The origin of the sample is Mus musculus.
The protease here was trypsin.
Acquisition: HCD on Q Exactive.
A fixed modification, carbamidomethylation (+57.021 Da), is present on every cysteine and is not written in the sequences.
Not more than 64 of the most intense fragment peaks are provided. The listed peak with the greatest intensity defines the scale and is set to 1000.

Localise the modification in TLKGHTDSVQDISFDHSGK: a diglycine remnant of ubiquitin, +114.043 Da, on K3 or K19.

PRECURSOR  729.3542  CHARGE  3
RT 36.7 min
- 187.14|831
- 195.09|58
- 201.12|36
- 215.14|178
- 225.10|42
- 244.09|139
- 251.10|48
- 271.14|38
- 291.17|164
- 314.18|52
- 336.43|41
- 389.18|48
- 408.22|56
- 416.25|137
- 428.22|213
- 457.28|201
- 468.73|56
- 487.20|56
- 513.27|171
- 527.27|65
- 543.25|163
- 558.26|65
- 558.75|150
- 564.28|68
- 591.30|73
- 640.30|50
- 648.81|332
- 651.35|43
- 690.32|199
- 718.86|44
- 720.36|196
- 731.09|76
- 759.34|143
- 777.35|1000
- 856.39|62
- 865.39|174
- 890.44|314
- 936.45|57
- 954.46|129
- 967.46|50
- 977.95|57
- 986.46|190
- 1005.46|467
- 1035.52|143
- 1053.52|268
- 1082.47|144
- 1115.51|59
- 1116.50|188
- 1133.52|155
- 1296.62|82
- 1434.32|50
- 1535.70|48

Placement on K3 fits b11++ at 648.81, y7 at 777.35 and y9 at 1005.46; placement on K19 does not. Site assignment: K3 (TLK(+114.04)GHTDSVQDISFDHSGK).

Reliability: 99%
Assignments: a2 at 187.14, int(GH) at 195.09, int(IS) at 201.12, b2 at 215.14, int(HS) at 225.10, int(QD) at 244.09, y3 at 291.17, y7++ at 389.18, y4 at 428.22, b3 at 457.28, b8-H2O++ at 468.73, int(SFDH) at 487.20, b9++ at 527.27, y5 at 543.25, y10-H2O++ at 558.26, y10-NH3++ at 558.75, b10++ at 591.30, b11-NH3++ at 640.30, b11++ at 648.81, b5 at 651.35, y6 at 690.32, y7-H2O at 759.34, y7 at 777.35, y16-H2O++ at 856.39, y16++ at 865.39, y8 at 890.44, b8-H2O at 936.45, b8 at 954.46, y17-NH3++ at 977.95, y17++ at 986.46, y9 at 1005.46, b9-H2O at 1035.52, b9 at 1053.52, y10-H2O at 1115.51, y10-NH3 at 1116.50, y10 at 1133.52, b11 at 1296.62, y14 at 1535.70